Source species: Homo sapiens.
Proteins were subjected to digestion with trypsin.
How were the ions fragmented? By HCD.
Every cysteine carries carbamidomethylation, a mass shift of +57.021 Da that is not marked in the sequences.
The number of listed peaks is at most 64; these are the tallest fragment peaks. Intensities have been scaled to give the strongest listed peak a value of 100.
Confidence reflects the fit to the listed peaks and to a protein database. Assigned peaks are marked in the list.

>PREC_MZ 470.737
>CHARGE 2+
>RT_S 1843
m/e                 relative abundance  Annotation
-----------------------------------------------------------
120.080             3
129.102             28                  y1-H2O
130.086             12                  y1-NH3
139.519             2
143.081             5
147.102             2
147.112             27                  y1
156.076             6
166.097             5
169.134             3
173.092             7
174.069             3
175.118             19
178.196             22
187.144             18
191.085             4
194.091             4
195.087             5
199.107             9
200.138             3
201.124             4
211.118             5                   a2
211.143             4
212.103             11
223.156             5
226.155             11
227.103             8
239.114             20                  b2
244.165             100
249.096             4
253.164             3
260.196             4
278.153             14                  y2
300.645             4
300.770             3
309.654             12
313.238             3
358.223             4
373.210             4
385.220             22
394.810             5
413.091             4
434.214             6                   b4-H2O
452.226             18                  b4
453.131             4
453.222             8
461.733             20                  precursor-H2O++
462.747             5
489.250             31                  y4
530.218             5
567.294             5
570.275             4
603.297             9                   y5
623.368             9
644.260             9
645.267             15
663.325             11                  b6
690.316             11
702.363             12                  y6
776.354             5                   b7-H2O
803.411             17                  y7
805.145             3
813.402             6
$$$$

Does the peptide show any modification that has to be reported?
No, none to report.

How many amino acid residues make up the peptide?
It has 8 residues.

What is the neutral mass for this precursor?
Multiplying (m/z − 1.00728) by 2 gives a neutral mass of 939.459 Da.

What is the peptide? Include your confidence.
* HTVNPNMK	near certain, 99%

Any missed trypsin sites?
No.

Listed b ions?
b2, b4 and b6.

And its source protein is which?
Coagulation factor V (F5, P12259), residues 407 to 414.

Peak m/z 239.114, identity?
Peak m/z 239.114 -> b2: the first 2 residues (HT), charge 1+.